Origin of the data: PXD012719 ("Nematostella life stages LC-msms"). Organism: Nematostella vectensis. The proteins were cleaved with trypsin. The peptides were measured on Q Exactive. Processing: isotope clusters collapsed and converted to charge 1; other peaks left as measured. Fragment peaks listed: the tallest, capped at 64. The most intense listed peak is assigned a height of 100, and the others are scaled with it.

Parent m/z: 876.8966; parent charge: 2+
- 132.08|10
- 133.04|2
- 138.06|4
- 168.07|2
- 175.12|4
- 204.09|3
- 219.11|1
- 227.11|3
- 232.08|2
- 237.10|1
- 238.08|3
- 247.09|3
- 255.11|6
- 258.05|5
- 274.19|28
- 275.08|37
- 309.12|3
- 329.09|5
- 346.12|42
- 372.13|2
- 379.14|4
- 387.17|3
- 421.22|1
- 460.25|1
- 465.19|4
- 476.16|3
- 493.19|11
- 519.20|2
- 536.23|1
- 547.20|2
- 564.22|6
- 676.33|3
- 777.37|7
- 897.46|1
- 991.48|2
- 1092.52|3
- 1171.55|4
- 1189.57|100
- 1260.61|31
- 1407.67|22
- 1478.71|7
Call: NC[Carbamidomethyl]AFAPTDVTSEADVR
Probability: 99%
Modified residues: carbamidomethylation on C2
Chemical formula: C72H113N21O28S
Calculated monoisotopic mass: 1751.7785 Da
Precursor error: +0.1 ppm
Protein: 3-hydroxyacyl-CoA dehydrogenase type-2 (NEMVEDRAFT_v1g163220, A7RVM2)
Organism: Nematostella vectensis
Measured neutral mass: 1751.779 Da
Peak assignments: y11 = 1189.57; b3 = 346.12; b2 = 275.08; y12 = 1260.61; y2 = 274.19; y13 = 1407.67; b4 = 493.19; y14 = 1478.71; y7 = 777.37; b5 = 564.22; b2-NH3 = 258.05; b3-NH3 = 329.09; y1 = 175.12; y11-H2O = 1171.55; int C[Carbamidomethyl]AF = 379.14; a4 = 465.19; y6 = 676.33; b4-NH3 = 476.16; a2 = 247.09; y10 = 1092.52; b5-NH3 = 547.20; immonium C(cam) = 133.04; y9 = 991.48; int C[Carbamidomethyl]A = 232.08; y4 = 460.25; a5 = 536.23; int AF = 219.11